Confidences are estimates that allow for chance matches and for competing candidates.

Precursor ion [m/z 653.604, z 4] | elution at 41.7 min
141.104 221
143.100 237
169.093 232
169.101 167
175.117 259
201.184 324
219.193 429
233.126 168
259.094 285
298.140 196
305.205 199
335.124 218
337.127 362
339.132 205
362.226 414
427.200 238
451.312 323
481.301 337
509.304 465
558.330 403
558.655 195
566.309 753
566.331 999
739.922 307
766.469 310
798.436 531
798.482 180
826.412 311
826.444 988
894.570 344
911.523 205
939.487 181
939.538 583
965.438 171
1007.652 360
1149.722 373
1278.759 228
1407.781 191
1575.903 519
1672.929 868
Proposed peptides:
  [iTRAQ8plex]-GFGPYLPPAEEAAISSLK[iTRAQ8plex]R, almost certain, 99%
Modified residues: an iTRAQ 8-plex tag on the N-terminus and an iTRAQ 8-plex tag on K18
Theoretical neutral mass: 2610.4631 Da
Matched intensity: 53%
Marked peaks:
- 175.12: y1
- 259.09: int. EE
- 298.14: int. PAE
- 481.30: a2
- 509.30: b2
- 558.33: y13+++
- 566.33: b3
- 739.92: y11++
- 826.44: b5
- 894.57: y5
- 939.54: b6
- 1007.65: y6
- 1149.72: y8
- 1278.76: y9
- 1575.90: y12
- 1672.93: y13

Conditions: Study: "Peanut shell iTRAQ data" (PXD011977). The sample under study is from Arachis hypogaea. The sample: run type: fraction series; material: shell; extract: high-pH reversed-phase peptide fraction; itraq channels: mixed treatment conditions. The digestion used trypsin. MS/MS acquired on TripleTOF 5600.